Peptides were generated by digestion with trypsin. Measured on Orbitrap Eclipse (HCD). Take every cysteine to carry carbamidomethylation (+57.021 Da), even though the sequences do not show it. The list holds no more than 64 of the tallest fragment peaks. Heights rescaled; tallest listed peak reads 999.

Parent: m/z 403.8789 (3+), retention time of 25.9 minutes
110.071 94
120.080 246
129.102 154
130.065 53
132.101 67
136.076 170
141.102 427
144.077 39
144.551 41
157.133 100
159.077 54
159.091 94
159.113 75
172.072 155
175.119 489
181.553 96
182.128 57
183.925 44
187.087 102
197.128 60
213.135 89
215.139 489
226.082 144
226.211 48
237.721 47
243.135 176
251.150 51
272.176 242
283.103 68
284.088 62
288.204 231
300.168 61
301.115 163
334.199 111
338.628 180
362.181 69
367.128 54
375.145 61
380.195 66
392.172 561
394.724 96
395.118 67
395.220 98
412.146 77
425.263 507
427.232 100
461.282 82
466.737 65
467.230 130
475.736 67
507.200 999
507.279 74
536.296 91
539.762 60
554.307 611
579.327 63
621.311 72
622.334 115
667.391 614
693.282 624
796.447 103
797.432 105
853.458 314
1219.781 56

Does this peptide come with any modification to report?
No, there is none to report.

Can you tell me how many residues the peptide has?
10 residues long.

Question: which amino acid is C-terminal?
R (arginine).

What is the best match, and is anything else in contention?
LENGELEHIR
Match confidence: confident

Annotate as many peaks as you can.
imm. H	110.071
y1	175.119
y3++	213.135
a2	215.139
b2	243.135
internal-ENG-H2O	283.103
y2	288.204
internal-ENG	301.115
y5++	334.199
internal-LEH-H2O	362.181
internal-LEH	380.195
y3	425.263
y7++	427.232
y8-NH3++	475.736
y4-H2O	536.296
y4	554.307
y5	667.391
y7	853.458

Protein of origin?
Platelet-activating factor acetylhydrolase IB subunit alpha1 (PAFAH1B3, Q15102), residues 84 to 93.